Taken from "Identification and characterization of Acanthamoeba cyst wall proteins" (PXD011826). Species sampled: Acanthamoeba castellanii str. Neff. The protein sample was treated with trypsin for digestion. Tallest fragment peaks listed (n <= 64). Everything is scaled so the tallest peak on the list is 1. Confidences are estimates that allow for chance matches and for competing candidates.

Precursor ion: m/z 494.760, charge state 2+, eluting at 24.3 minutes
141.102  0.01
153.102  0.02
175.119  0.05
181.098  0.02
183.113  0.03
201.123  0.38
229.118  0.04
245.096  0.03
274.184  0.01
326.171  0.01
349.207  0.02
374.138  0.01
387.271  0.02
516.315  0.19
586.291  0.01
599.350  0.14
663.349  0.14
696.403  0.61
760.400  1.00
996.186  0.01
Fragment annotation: 175.119 y1+, 274.184 y2+, 387.271 y3+, 516.315 y4+, 663.349 y5+, 760.400 y6+, 229.118 b2+, 326.171 b3+, 599.350 y5-CH4SO+, 696.403 y6-CH4SO+, 201.123 a2+, 245.096 int(PM[+15.9949]), 374.138 int(PM[+15.9949]E), 586.291 int(PM[+15.9949]ELV)
Candidate: DLPM[+15.9949]ELVR (0.95)
Calculated monoisotopic mass: 987.5059 Da
Explained intensity: 96%
Backbone bonds with an ion: 6 of 7
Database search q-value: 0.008
Protein: Twinarginine translocation pathway protein, putative (ACA1_068450, L8HFQ2)
Neutral mass: 987.505 Da
Residues the ladder does not order: D1-L2